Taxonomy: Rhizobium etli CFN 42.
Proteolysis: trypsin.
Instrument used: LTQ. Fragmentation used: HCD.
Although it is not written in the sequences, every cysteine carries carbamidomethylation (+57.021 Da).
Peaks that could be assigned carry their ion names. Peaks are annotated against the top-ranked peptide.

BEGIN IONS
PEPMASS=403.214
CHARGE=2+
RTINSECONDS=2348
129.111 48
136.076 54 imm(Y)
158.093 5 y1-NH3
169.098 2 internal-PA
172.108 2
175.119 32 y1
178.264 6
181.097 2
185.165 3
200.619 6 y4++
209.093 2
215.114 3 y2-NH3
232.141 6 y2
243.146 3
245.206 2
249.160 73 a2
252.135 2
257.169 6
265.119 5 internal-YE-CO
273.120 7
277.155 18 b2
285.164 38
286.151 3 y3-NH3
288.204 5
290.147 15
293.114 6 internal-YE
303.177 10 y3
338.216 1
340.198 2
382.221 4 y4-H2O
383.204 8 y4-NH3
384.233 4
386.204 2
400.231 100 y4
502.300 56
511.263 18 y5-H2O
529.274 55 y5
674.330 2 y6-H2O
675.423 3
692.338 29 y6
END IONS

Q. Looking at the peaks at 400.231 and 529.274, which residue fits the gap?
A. The residue mass of glutamate (E) is 129.043, which matches the gap of 129.043.

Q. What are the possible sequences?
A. LYEPAGR 99%

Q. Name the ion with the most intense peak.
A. The ion at m/z 400.231 is y4, corresponding to the last 4 residues (PAGR), charge 1+.

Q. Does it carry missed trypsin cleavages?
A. No site was missed.

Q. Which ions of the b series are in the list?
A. b2.